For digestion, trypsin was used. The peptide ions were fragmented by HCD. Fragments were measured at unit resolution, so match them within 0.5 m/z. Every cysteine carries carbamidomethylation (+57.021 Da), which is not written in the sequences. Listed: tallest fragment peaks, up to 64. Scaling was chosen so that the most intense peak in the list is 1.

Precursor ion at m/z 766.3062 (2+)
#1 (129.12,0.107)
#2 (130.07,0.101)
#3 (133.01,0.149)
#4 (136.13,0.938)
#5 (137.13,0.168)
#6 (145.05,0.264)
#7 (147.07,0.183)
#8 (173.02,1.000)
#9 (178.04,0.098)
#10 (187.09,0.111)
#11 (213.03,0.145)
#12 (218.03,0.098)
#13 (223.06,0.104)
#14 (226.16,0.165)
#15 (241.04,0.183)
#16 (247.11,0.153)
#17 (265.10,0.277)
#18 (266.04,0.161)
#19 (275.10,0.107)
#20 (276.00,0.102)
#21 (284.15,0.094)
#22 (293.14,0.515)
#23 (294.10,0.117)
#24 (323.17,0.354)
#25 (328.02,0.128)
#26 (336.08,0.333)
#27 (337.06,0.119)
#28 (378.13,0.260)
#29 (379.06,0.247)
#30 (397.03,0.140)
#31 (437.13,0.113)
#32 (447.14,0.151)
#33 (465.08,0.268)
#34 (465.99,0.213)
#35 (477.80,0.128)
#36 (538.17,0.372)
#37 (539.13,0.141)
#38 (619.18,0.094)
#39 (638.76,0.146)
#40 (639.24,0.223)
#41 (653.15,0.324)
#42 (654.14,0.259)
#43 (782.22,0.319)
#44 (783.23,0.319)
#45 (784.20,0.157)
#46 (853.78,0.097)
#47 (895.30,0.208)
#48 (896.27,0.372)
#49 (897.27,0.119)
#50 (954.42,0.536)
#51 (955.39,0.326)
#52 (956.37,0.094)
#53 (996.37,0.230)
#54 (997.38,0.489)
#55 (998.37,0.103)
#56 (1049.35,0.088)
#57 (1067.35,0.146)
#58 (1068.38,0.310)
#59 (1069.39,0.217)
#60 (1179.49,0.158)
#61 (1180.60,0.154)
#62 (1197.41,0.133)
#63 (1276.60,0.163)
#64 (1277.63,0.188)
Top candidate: [Carbamyl]-EYEATLEDCCAK
Estimated confidence: fair, 80%
Other possibilities: none of these - speculative, 20%
Precursor neutral mass: 1530.598 Da
Annotation:
129.12  y1-H2O
136.13  immonium Y
145.05  a1
147.07  y1
173.02  b1
218.03  y2
336.08  b2
378.13  y3
437.13  a3
447.14  b3-H2O
465.08  b3
538.17  y4
539.13  y4 iso1
619.18  b5-H2O
653.15  y5
782.22  y6
895.30  y7
996.37  y8
1049.35  y9-H2O
1067.35  y9